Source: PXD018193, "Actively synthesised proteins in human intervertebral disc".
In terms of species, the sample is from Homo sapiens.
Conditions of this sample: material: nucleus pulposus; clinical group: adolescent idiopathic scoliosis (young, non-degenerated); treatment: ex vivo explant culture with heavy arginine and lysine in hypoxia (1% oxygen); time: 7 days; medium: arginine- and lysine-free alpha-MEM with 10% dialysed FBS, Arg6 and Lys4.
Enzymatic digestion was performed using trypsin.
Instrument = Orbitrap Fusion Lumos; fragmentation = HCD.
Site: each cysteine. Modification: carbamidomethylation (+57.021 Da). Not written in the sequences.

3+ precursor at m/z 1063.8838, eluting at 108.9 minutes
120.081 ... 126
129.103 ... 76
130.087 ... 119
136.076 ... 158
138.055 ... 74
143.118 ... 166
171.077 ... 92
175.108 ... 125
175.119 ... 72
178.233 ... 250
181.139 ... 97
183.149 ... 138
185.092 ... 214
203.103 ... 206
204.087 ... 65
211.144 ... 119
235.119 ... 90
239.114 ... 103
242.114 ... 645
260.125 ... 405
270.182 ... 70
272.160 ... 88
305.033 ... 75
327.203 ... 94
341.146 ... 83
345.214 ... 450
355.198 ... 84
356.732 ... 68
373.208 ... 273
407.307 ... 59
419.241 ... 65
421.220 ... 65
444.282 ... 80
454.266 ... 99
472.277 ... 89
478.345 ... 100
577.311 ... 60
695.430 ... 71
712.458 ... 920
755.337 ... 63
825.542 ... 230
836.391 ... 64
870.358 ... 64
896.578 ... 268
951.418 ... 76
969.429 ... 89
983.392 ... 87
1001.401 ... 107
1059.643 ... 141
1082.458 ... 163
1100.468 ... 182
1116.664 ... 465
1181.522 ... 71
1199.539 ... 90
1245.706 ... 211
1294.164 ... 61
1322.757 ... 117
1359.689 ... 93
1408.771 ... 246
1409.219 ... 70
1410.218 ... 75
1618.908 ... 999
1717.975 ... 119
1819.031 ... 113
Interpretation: TTGIVMDSGDGVTHTVPIYEGYALPHAILR[+6.0201]
Reliability: confident
Modifications: a heavy SILAC label on R30
Elemental formula: C136[13C]6H223N37O44S
Backbone bonds with an ion: 18 of 29
Interpreted peaks: immonium Y = 136.076, a2 = 175.108, y1 = 181.139, internal PI-CO = 183.149, b2-H2O = 185.092, b2 = 203.103, internal PI = 211.144, internal PH = 235.119, internal TH = 239.114, b3-H2O = 242.114, b3 = 260.125, internal GIV = 270.182, internal TGI = 272.160, a4 = 345.214, b4-H2O = 355.198, y6++ = 356.732, b4 = 373.208, y3 = 407.307, internal ALPH = 419.241, a5 = 444.282, b5-H2O = 454.266, b5 = 472.277, y4 = 478.345, y6-NH3 = 695.430, y6 = 712.458, y7 = 825.542, y8 = 896.578, y9 = 1059.643, y10 = 1116.664, y11 = 1245.706, y24++ = 1294.164, y25++ = 1359.689, y12 = 1408.771, y26++ = 1409.219, y14 = 1618.908, y15 = 1717.975, y16 = 1819.031